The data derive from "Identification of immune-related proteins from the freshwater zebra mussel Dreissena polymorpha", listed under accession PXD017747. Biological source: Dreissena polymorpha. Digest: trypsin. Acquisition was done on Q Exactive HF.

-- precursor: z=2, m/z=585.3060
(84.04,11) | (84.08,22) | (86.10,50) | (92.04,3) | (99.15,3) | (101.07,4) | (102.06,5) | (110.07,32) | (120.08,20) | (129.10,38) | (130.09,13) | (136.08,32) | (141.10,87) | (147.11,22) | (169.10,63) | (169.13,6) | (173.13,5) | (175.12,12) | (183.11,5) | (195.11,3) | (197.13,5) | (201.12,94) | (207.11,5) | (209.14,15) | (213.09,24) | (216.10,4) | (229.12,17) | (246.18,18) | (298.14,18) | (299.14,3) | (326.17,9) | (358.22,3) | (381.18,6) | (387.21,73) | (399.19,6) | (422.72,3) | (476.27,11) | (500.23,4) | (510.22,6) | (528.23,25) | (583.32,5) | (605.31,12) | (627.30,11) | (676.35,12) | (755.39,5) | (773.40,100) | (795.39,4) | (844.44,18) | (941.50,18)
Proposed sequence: DLPAPAETEVK
Est. probability: 99%
Modifications: none | Molecular formula: C51H84N12O19 | Calculated monoisotopic mass: 1168.5976 Da | Error: -0.1 ppm | Cleavages seen: 9 of 10 | Measured neutral mass: 1168.597 Da | Stretches of unproven order: D1-L2
Ions assigned:
84.04: immonium E-H2O
84.08: immonium K-NH3
86.10: immonium L/I
102.06: immonium E
129.10: y1-H2O
130.09: y1-NH3
141.10: int. PA-CO
147.11: y1
169.10: int. PA
201.12: a2
229.12: b2
246.18: y2
298.14: int. PAE
326.17: b3
387.21: y7++
399.19: int. PAET
422.72: y8++
476.27: y4
528.23: int. PAETE
605.31: y5
627.30: int. PAETEV
676.35: y6
755.39: y7-H2O
773.40: y7
795.39: b8
844.44: y8
941.50: y9